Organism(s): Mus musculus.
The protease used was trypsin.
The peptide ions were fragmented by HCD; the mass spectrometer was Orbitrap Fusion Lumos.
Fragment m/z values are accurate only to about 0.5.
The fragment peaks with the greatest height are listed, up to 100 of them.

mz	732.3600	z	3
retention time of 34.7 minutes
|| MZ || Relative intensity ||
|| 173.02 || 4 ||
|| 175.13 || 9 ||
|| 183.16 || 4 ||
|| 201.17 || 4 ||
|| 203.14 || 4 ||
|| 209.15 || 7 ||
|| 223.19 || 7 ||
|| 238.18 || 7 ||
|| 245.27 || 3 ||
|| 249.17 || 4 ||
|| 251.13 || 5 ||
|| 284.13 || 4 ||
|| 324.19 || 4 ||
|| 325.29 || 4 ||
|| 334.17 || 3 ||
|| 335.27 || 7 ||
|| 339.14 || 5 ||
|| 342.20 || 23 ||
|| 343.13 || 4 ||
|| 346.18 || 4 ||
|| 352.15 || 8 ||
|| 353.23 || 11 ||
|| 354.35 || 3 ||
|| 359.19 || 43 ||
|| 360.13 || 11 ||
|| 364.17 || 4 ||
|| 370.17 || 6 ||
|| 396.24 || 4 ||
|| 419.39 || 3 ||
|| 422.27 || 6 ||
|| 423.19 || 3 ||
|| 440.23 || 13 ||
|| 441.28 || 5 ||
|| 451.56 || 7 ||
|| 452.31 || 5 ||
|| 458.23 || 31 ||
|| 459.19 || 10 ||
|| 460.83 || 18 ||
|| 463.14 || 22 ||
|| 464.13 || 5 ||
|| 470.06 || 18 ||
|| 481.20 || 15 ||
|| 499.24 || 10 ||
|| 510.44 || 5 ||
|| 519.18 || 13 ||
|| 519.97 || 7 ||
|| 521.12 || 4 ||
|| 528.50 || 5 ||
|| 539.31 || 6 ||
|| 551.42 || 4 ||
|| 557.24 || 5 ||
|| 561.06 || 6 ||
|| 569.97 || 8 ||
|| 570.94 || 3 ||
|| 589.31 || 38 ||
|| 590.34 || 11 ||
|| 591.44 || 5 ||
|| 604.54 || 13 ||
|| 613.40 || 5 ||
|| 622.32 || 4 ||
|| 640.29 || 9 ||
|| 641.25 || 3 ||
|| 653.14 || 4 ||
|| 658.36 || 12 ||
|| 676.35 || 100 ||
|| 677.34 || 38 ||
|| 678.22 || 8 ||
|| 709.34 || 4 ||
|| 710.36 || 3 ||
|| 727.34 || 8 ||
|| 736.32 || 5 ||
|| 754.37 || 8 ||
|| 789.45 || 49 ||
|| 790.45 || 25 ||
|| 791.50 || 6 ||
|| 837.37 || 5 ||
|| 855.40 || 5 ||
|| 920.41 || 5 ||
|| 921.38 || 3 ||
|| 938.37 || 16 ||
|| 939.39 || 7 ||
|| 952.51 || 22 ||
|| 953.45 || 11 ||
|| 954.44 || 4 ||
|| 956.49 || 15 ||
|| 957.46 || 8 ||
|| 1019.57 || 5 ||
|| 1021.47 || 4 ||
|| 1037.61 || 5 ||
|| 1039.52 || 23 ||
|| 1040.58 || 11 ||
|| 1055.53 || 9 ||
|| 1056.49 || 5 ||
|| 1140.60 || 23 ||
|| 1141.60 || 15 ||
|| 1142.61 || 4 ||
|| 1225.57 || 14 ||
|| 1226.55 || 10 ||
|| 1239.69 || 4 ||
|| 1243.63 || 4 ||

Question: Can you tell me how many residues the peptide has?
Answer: It contains 21 residues.

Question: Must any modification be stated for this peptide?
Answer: No modification to report.

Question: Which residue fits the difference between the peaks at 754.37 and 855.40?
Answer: Measured gap 101.03 versus residue mass 101.05: a match to threonine (T).

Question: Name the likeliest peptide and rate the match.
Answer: EPGSQPGTTTVTSYLSMVPSR, probability 99%

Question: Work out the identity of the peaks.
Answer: 175.13 y1, 284.13 b3, 342.20 y3-NH3, 353.23 b4-H2O, 354.35 b4-H2O 13C, 359.19 y3, 360.13 y3 13C, 440.23 y4-H2O, 458.23 y4, 459.19 y4 13C, 481.20 b5-H2O, 499.24 b5, 519.18 b11-H2O++, 589.31 y5, 590.34 y5 13C, 622.32 b13++, 658.36 y6-H2O, 676.35 y6, 677.34 y6 13C, 736.32 b8-H2O, 754.37 b8, 789.45 y7, 790.45 y7 13C, 837.37 b9-H2O, 855.40 b9, 952.51 y8, 953.45 y8 13C, 956.49 b10 or y18++, 1021.47 y9-H2O, 1039.52 y9, 1040.58 y9 13C, 1055.53 b11, 1056.49 b11 13C, 1140.60 y10, 1141.60 y10 13C, 1225.57 b13-H2O, 1226.55 b13-H2O 13C, 1239.69 y11, 1243.63 b13